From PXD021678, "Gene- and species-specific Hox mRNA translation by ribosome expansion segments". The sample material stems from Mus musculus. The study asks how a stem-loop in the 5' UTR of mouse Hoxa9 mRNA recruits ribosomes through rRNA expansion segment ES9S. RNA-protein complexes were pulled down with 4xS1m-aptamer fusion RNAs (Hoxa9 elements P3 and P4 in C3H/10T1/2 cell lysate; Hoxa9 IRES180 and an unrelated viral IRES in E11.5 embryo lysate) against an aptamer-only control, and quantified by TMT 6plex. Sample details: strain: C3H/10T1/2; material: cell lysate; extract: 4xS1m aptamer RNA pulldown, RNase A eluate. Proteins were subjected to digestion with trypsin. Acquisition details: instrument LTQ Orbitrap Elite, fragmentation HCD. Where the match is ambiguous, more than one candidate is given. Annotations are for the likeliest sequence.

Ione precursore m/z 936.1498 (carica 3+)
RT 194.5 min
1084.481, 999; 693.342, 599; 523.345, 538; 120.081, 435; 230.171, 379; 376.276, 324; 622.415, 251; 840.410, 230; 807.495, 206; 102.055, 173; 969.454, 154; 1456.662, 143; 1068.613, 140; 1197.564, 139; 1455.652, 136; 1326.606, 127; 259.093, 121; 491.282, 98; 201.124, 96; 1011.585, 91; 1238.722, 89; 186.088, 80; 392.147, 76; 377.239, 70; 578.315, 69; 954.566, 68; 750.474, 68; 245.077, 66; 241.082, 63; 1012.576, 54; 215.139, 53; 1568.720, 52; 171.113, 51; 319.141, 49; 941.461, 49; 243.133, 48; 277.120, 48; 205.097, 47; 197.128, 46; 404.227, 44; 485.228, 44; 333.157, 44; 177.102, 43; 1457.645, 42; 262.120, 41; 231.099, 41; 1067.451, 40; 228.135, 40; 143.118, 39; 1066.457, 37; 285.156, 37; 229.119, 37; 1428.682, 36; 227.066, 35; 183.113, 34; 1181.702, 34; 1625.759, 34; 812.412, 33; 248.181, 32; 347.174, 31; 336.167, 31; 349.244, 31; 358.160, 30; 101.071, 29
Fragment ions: 1084.481 b(7) | 693.342 b(4) | 523.345 y(2) | 120.081 imm F | 230.171 tag ion | 376.276 y(1) | 622.415 y(3) | 840.410 b(5) | 807.495 y(5) | 102.055 imm E | 969.454 b(6) | 1456.662 b(10) 13C | 1068.613 y(8) | 1197.564 b(8) | 1455.652 b(10) | 1326.606 b(9) | 259.093 int. EE | 491.282 b(2) | 201.124 int. DI-CO | 1011.585 y(7) | 1238.722 y(10) | 186.088 int. GQ | 392.147 int. DFE | 377.239 b(1) | 578.315 b(3) | 954.566 y(6) | 750.474 y(4) | 245.077 int. ED | 241.082 int. EE-H2O | 215.139 int. IE-CO | 1568.720 b(11) | 171.113 int. IG | 319.141 int. GGFG | 941.461 a(6) | 243.133 int. IE | 277.120 int. FE | 205.097 int. GF | 333.157 int. FGQ | 177.102 int. GF-CO | 262.120 int. GGF | 231.099 int. EE-CO | 1067.451 b(7)-NH3 | 228.135 int. QV | 143.118 int. IG-CO | 285.156 int. GQV | 229.119 int. DI | 227.066 int. ED-H2O | 1181.702 y(9) | 1625.759 b(12) | 812.412 a(5) | 349.244 a(1) | 358.160 int. EDI | 101.071 imm Q
Ranking: {"[TMT6plex]-FNSDFEDIEEIGLGGFGQVFK[TMT6plex]": "almost certain"}
Elemental formula: C124[13C]8H194N26[15N]2O39
Theoretical neutral mass: 2805.4267 Da
Source protein: Interferon-induced, double-stranded RNA-activated protein kinase (Eif2ak2, Q03963)
Measured neutral mass: 2805.428 Da
Order taken from the database: none